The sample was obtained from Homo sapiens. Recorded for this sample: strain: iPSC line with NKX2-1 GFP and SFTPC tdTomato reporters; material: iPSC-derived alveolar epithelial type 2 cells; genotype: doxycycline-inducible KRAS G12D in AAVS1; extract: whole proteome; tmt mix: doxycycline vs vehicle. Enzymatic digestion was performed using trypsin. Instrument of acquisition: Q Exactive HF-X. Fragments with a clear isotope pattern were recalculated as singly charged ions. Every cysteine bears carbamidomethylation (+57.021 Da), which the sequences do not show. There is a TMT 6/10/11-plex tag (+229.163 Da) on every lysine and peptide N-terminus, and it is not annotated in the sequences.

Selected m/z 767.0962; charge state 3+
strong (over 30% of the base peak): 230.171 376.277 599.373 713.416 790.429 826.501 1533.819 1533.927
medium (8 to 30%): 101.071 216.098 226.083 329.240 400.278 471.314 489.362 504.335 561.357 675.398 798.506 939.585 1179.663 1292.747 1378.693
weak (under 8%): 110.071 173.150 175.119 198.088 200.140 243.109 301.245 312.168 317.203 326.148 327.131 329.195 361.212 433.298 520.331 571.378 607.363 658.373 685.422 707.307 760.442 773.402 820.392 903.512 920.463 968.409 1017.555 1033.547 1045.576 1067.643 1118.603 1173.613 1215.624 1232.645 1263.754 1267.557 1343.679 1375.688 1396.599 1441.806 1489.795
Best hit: VAAQNLIQNTNIDNGQK [99%]
PTMs: only the fixed ones | Chemical formula: C92[13C]8H169N27[15N]2O32 | Calculated monoisotopic mass: 2298.2698 Da | Explained intensity: 66% | Backbone bonds with an ion: 16 of 16 | Taxon: Homo sapiens | Observed mass: 2298.267 Da
Fragment ions:
713.416  b5
826.501  b6
230.171  tag ion
599.373  b4
376.277  y1
790.429  y5
471.314  b3
939.585  b7
675.398  y4
561.357  y3
400.278  b2
798.506  a6
216.098  int. NT
329.240  b1
101.071  Q immonium
504.335  y2
903.512  y6
773.402  y5-NH3
1017.555  y7
243.109  int. QN
1067.643  b8
685.422  a5
301.245  a1
198.088  int. NT-H2O
658.373  y4-NH3
571.378  a4
1232.645  y9
1215.624  y9-NH3
1343.679  y10-NH3
1118.603  y8